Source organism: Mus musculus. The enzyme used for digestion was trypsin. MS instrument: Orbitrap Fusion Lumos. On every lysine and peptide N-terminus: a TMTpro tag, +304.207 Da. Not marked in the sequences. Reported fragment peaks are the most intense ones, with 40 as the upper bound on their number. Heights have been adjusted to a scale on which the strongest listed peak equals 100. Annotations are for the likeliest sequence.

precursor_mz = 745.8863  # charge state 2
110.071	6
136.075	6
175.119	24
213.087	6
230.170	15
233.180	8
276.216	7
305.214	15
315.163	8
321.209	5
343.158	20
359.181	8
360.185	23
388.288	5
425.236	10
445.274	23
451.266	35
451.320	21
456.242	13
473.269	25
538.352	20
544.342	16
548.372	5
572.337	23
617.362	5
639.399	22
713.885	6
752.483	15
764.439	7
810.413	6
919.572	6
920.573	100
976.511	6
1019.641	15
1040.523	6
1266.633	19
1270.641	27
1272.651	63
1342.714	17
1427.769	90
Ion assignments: {"451.266": "y3", "175.119": "y1", "305.214": "whole tag", "713.885": "p-CH4SO²⁺", "810.413": "y6", "976.511": "b6-CH4SO", "136.075": "Imm-Y", "617.362": "b3-CH4SO"}
Candidate: M[+15.9949]QTFPDLYR
Confidence in the match: 90%
Modifications: oxidation on M1
Elemental formula: C61[13C]7H104N14[15N]2O19S
Monoisotopic mass: 1489.7560 Da
Precursor error: +1.4 ppm
Cleavages seen: 3 of 8
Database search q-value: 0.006
From protein: Mitochondrial ornithine transporter 1 (Slc25a15, Q9WVD5)
Protein positions: 37-45
Organism: Mus musculus
Neutral mass: 1489.758 Da
Order not fixed by the main ion series: M1-T3, F4-D6, L7-Y8